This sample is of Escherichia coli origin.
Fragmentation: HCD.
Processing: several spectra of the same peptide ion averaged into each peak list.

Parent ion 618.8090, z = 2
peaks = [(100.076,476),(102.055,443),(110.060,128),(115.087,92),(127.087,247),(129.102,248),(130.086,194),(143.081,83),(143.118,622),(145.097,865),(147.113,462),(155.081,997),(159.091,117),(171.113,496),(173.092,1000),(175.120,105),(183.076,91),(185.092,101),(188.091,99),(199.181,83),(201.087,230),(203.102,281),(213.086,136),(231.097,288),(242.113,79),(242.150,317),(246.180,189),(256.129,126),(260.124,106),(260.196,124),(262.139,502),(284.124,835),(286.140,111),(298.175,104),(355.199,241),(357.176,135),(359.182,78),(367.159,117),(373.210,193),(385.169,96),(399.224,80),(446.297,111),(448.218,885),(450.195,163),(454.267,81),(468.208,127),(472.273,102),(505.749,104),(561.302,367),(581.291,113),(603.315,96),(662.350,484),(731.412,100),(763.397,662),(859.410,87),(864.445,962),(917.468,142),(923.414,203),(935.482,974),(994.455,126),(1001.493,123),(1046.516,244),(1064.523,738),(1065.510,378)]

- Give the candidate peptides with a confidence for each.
  ATEATTTLWDK
Est. probability: 99%

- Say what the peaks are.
  - 147.113: y1
- 262.139: y2
- 448.218: y3
- 561.302: y4
- 662.350: y5
- 763.397: y6
- 864.445: y7
- 935.482: y8
- 1064.523: y9
- 173.092: b2
- 129.102: y1-H2O
- 130.086: y1-NH3
- 917.468: y8-H2O
- 1046.516: y9-H2O
- 155.081: b2-H2O
- 284.124: b3-H2O
- 145.097: a2
- 183.076: int. EA-H2O
- 185.092: int. TT-H2O
- 201.087: int. EA
- 203.102: int. TT
- 213.086: int. TE-H2O
- 231.097: int. TE
- 102.055: immonium E
- 159.091: immonium W
- 1065.510: y9 13C

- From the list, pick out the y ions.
  y1, y2, y3, y4, y5, y6, y7, y8 and y9.

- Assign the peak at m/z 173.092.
  m/z 173.092 is b2: the first 2 residues (AT), charge 1+.

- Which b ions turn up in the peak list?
  b2.